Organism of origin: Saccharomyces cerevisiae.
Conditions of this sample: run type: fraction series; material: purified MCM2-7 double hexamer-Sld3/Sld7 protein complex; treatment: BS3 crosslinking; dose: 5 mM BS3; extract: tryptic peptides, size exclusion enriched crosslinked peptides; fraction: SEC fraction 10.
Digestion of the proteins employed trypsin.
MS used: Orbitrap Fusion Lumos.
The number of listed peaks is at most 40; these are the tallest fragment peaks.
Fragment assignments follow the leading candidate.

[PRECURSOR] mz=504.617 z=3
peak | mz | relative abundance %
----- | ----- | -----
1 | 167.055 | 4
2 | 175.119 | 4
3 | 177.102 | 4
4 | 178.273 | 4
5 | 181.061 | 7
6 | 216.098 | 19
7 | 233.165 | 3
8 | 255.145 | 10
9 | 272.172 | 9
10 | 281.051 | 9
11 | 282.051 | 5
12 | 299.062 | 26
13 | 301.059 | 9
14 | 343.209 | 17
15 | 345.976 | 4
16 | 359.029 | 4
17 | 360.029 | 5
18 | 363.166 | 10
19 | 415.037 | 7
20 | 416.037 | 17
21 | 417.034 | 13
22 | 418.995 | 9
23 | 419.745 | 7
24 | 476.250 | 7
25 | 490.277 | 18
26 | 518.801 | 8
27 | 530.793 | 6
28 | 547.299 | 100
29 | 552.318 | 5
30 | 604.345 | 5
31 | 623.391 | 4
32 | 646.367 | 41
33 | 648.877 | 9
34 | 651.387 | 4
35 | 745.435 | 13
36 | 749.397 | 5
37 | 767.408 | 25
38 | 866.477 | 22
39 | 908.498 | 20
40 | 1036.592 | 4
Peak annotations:
mz,ion
175.119,y1
272.172,y2
343.209,y3
490.277,y4
547.299,y5
646.367,y6
745.435,y7
908.498,y8
1036.592,y9
518.801,y9 2+
648.877,y11 2+
216.098,b2
363.166,b3
476.250,b4
604.345,b5
767.408,b6
866.477,b7
255.145,y2-NH3
749.397,b6-H2O
552.318,internal FLKY
Rank 1: SQFLKYVVGFAPR
Reliability: 99%
Modifications: none
Molecular formula: C73H110N18O17
Share of listed intensity explained: 70%
Backbone bonds with an ion: 11 of 12
Source protein: DNA replication licensing factor MCM6 (MCM6, P53091)
Position in protein: 582-594
Species: Saccharomyces cerevisiae